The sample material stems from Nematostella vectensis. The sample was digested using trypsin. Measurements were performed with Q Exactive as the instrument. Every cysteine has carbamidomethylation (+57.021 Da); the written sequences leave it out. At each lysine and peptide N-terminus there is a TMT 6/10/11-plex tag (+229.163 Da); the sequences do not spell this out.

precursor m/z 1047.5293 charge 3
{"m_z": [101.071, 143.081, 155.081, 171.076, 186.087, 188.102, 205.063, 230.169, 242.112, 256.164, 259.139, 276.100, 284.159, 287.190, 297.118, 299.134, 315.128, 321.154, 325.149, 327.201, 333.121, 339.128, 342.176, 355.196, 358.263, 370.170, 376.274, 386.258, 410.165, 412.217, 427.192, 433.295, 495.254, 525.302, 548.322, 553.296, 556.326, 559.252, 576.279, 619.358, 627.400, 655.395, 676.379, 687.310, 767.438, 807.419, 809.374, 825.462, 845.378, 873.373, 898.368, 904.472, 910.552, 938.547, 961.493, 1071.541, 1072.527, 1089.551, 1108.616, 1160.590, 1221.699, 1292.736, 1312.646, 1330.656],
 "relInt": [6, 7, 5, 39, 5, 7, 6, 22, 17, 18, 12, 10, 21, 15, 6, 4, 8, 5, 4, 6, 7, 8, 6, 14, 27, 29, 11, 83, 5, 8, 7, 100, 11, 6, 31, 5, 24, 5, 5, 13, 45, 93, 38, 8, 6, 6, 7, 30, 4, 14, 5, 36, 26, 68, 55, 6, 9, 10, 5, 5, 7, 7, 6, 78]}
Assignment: GVP(ox)GVP(ox)GIP(ox)GLAGM(ox)QGEP(ox)GAQGPMGADGK
Estimated confidence: 75%
Other contenders: none close
Measured neutral mass: 3139.566 Da
Interpreted peaks: 101.071 (immonium Q), 143.081 (int P(ox)G-28), 155.081 (int GP), 171.076 (int P(ox)G), 186.087 (int QG), 205.063 (int GM(ox)), 230.169 (intact tag), 242.112 (int P(ox)GA), 276.100 (int M(ox)Q), 284.159 (int P(ox)GI), 287.190 (b1), 297.118 (int QGE-18), 315.128 (int QGE), 333.121 (int GM(ox)Q), 355.196 (int P(ox)GLA), 358.263 (a2), 370.170 (int P(ox)GAQ), 376.274 (y1), 386.258 (b2), 412.217 (int P(ox)GLAG), 427.192 (int P(ox)GAQG), 433.295 (y2), 548.322 (y3), 553.296 (int P(ox)GVP(ox)GI), 556.326 (b4), 559.252 (int P(ox)GLAGM(ox)), 619.358 (y4), 627.400 (a5), 655.395 (b5), 676.379 (y5), 807.419 (y6), 825.462 (b7), 904.472 (y7), 910.552 (a8), 938.547 (b8), 961.493 (y8), 1071.541 (y9-18), 1072.527 (y9-17), 1089.551 (y9), 1108.616 (b10), 1160.590 (y10), 1221.699 (b11), 1292.736 (b12), 1312.646 (y12-18), 1330.656 (y12)